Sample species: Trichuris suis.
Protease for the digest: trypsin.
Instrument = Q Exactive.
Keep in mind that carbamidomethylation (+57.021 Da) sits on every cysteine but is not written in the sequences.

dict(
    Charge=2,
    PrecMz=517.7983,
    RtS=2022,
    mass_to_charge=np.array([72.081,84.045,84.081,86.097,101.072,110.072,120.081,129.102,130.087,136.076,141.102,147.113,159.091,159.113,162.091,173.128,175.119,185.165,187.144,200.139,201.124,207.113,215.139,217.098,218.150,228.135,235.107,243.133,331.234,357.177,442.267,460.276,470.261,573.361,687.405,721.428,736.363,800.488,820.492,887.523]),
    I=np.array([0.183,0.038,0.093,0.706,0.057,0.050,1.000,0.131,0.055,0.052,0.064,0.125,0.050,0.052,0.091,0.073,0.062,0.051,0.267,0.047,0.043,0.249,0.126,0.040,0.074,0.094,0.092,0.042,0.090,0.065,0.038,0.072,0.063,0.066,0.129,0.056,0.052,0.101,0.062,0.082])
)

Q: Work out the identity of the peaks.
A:
mz,ion
147.113,y1
218.150,y2
331.234,y3
460.276,y4
573.361,y5
687.405,y6
800.488,y7
887.523,y8
235.107,b2
129.102,y1-H2O
130.087,y1-NH3
200.139,y2-H2O
201.124,y2-NH3
442.267,y4-H2O
217.098,b2-H2O
207.113,a2
215.139,internal IE-CO
228.135,internal LN
243.133,internal IE
357.177,internal NIE
470.261,internal LNIE
84.045,Imm-E-H2O
84.081,Imm-K-NH3
86.097,Imm-L/I
120.081,Imm-F

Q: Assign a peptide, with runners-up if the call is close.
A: FSLNIELAK - 99%

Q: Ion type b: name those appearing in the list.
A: b2.